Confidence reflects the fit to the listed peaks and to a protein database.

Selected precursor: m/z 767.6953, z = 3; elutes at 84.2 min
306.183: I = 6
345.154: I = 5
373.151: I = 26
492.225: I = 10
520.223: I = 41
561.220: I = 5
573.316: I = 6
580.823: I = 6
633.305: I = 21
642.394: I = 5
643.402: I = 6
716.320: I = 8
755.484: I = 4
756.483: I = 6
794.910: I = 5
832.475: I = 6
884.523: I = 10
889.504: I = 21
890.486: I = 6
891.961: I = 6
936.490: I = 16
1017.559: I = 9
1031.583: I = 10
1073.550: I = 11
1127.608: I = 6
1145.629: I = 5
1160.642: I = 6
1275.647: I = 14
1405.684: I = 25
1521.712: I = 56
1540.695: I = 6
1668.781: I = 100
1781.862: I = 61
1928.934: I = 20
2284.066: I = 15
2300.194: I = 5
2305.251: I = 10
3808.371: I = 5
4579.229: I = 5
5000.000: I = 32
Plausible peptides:
1. [-17.0265]-QNFFLFDMTTHPLNDNVHK: 0.90
Elemental formula: C105H149N27O30S; Calculated mass: 2300.0684 Da; Mass error: -1.9 ppm; Share of listed intensity explained: 61%; Bond coverage: 7 of 18; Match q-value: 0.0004; Residues whose order the peaks leave open: Q1-F3, D7-M8, P12-K19
Peak annotations: a3 at 345.15; b3 at 373.15; a4 at 492.23; b4 at 520.22; b5 at 633.31; y8 at 936.49; y9 at 1073.55; y11 at 1275.65; y13 at 1521.71; y14 at 1668.78; y15 at 1781.86; y16 at 1928.93

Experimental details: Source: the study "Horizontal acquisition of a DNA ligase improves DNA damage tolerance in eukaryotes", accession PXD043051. The sample under study is from Adineta vaga. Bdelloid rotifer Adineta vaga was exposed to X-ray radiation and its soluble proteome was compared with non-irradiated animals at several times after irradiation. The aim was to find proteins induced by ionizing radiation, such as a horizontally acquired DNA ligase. The sample: material: whole animal soluble protein extract. Proteolytic enzyme: trypsin. Instrument of acquisition: timsTOF Pro.